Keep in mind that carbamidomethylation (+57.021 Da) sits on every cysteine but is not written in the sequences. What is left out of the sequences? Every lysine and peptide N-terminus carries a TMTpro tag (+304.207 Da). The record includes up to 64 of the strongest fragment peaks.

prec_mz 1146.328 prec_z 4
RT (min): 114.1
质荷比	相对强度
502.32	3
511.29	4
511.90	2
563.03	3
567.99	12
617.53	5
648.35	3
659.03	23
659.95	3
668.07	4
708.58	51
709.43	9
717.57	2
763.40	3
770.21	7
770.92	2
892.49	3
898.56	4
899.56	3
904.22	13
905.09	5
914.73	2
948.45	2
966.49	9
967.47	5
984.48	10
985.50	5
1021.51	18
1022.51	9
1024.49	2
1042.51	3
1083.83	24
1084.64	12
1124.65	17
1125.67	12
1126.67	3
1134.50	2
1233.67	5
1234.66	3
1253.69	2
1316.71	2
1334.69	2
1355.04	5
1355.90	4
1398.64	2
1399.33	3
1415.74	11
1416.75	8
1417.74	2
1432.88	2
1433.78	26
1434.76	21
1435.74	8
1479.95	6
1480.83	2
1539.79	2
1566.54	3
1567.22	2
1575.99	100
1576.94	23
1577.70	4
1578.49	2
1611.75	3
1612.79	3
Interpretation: SQQDEEIVTVPQESPTASSVPLQSSDPTSEPEPEAVLTLR (confidence 0.90)
Elemental formula: C189[13C]7H318N48[15N]2O75 | Calculated monoisotopic mass: 4581.2782 Da | Cleavages seen: 12 of 39 | Residues whose order the peaks leave open: S1-Q3, P11-V20, P21-S29, P31-E32, P33-R40
What each peak is: y10++ at 563.03, b7++ at 567.99, b3+ at 648.35, b10-H2O++ at 708.58, b4+ at 763.40, b5+ at 892.49, y8+ at 898.56, y8+ M+1 at 899.56, b6+ at 1021.51, b6+ M+1 at 1022.51, y20++ at 1083.83, y10+ at 1124.65, y10+ M+1 at 1125.67, b7+ at 1134.50, b8+ at 1233.67, b8+ M+1 at 1234.66, y11+ at 1253.69, b9-H2O+ at 1316.71, b9+ at 1334.69, b10-H2O+ at 1415.74, b10+ at 1433.78, b10+ M+1 at 1434.76

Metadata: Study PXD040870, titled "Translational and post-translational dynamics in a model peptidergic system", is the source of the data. Organism(s): Rattus norvegicus. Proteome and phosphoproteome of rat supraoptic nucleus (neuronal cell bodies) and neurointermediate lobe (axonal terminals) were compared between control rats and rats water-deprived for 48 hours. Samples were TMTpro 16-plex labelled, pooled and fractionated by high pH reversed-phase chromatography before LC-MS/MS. Sample details: strain: Sprague Dawley; material: supraoptic nucleus (neuronal cell bodies); group: treatments mixed within TMT plex: control and 48 h water deprivation; fraction: 12. Cleavage enzyme: trypsin. Mass spectrometer Orbitrap Fusion Lumos, fragmentation CID. Expect fragment mass errors of up to 0.5 m/z.